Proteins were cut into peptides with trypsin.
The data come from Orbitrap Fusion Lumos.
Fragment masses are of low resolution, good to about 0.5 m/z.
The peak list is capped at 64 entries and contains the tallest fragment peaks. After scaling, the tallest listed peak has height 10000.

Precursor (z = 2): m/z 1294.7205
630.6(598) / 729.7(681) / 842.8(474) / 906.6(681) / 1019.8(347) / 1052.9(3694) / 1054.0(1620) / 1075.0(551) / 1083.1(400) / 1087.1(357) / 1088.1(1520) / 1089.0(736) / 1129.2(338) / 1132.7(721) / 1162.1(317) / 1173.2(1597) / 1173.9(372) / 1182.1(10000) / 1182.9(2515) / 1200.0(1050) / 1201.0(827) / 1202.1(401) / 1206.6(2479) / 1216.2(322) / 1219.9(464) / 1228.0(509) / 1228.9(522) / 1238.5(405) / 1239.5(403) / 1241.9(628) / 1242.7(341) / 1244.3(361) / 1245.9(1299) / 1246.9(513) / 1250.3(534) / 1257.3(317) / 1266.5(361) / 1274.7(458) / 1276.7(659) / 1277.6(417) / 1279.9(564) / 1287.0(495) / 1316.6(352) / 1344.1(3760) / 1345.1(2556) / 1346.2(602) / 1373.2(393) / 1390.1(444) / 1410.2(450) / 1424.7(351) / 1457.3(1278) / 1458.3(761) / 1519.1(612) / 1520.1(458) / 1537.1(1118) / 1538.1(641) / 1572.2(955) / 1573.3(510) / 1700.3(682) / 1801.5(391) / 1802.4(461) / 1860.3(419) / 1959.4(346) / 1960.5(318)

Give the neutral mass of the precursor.
The value is 2587.426 Da, the product of (m/z − 1.00728) and 2.

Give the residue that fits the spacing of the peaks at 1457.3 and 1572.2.
Observed 114.9, residue mass 115.0, matched to aspartate (D).

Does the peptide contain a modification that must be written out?
None.

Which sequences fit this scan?
#1 LIPSVDYTQDIGSFPLLVLQITR (99%)

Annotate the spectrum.
mz,ion
630.6,y5
729.7,y6
842.8,y7
1052.9,y9
1054.0,y9 iso1
1132.7,b10
1182.1,y21++
1182.9,y10-NH3
1200.0,y10
1201.0,y10 iso1
1228.0,b11-H2O
1228.9,b11-NH3
1238.5,y22++
1245.9,b11
1246.9,b11 iso1
1287.0,y11
1344.1,y12
1345.1,y12 iso1
1390.1,b13
1457.3,y13
1458.3,y13 iso1
1519.1,b14-H2O
1537.1,b14
1538.1,b14 iso1
1572.2,y14
1573.3,y14 iso1
1700.3,y15
1801.5,y16
1802.4,y16 iso1
1860.3,b17
1959.4,b18
1960.5,b18 iso1